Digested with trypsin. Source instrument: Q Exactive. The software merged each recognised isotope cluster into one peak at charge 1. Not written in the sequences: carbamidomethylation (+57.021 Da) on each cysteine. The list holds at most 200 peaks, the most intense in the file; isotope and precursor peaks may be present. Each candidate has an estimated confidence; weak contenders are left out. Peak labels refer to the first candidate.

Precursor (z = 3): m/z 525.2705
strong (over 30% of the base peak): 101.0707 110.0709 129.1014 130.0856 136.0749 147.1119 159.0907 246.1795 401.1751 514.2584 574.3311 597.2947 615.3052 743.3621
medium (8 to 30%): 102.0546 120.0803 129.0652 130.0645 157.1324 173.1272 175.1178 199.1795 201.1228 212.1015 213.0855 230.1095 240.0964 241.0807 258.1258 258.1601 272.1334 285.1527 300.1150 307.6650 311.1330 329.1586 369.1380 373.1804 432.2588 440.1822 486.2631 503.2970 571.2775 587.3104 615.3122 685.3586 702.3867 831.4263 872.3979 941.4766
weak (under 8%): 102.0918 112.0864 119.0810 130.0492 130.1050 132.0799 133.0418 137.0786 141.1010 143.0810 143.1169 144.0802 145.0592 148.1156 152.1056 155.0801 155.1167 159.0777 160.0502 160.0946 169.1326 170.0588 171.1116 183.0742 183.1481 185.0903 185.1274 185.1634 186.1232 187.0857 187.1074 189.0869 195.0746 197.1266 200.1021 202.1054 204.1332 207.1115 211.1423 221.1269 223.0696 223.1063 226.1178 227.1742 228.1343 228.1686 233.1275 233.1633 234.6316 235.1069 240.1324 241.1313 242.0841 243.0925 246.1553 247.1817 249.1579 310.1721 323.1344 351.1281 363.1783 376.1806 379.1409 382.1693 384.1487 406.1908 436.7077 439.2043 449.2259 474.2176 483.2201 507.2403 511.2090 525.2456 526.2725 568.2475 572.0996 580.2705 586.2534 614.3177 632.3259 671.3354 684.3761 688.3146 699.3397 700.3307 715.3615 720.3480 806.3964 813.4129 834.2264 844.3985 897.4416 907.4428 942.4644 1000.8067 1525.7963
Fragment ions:
147.1119 y1
246.1795 y2
432.2588 y3
503.2970 y4
574.3311 y5
702.3867 y6
831.4263 y7
587.3104 y10++
272.1334 b2
401.1751 b3
514.2584 b4
615.3122 b5
743.3621 b6
872.3979 b7
436.7077 b7++
129.1014 y1-H2O
130.0856 y1-NH3
228.1686 y2-H2O
486.2631 y4-NH3
685.3586 y6-NH3
813.4129 y7-H2O
941.4766 y8-H2O
942.4644 y8-NH3
700.3307 y12-H2O++
384.1487 b3-NH3
597.2947 b5-H2O
363.1783 b6-H2O++
373.1804 a3
143.0810 internal AA
200.1021 internal QA
329.1586 internal AAW
101.0707 imm Q
102.0546 imm E
112.0864 imm R-NH3
159.0907 imm W
148.1156 y1 iso1
160.0946 imm W iso1
247.1817 y2 iso1
Proposed sequence: RDELTQEQAAWVK
Assignment confidence: 0.99
Modifications: none | Monoisotopic mass: 1572.7896 Da | Mass error: +0.0 ppm | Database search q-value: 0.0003 | Measured neutral mass: 1572.790 Da | Residues whose order the peaks leave open: R1-D2